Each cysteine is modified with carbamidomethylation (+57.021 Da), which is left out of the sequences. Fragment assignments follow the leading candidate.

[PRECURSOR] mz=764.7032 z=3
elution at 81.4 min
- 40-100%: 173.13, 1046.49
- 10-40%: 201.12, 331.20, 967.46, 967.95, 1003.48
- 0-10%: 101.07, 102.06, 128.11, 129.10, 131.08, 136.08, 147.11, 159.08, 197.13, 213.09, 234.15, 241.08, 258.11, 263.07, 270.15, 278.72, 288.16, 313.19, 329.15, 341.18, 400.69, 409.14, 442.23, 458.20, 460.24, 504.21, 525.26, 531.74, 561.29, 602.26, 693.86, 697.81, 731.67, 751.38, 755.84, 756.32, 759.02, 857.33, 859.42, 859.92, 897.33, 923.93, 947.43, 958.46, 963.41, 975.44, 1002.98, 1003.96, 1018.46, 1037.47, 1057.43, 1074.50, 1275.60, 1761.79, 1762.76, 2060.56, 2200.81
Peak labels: 147.11 = y1, 234.15 = y2, 331.20 = y3, 460.24 = y4, 561.29 = y5, 947.43 = y8, 1018.46 = y9, 693.86 = y12^2+, 751.38 = y13^2+, 859.42 = y15^2+, 923.93 = y16^2+, 967.46 = y17^2+, 1002.98 = y18^2+, 1046.49 = y19^2+, 201.12 = b2, 288.16 = b3, 531.74 = b10^2+, 129.10 = y1-H2O, 313.19 = y3-H2O, 442.23 = y4-H2O, 400.69 = y7-H2O^2+, 958.46 = y17-H2O^2+, 270.15 = b3-H2O, 341.18 = b4-H2O, 173.13 = a2, 759.02 = parent-NH3^3+, 131.08 = int. SA-CO, 159.08 = int. SA, 258.11 = int. EQ, 329.15 = int. AEQ, 101.07 = Imm-Q, 102.06 = Imm-E, 859.92 = y15^2+ isotope, 967.95 = y17^2+ isotope, 1003.48 = y18^2+ isotope
Ranking:
#1 TVSASESEDRLVAEQETEPSK (99%)
Mods: none | Elemental formula: C93H154N26O41 | Precursor error: +4.9 ppm | Share of listed intensity explained: 85% | Bonds covered: 15 of 20 | Source protein: Cell cycle progression protein 1 (CCPG1, Q9ULG6) | Organism: Homo sapiens | Observed mass: 2291.088 Da | Order not fixed by the main ion series: T1-V2, S7-E8, L11-V12, E14-E16

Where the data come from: Origin (species): Homo sapiens. Experimental condition: material: colorectal tissue, microdissected cells (FFPE); clinical group: adenoma. The proteins were cleaved with trypsin. Fragmented by HCD.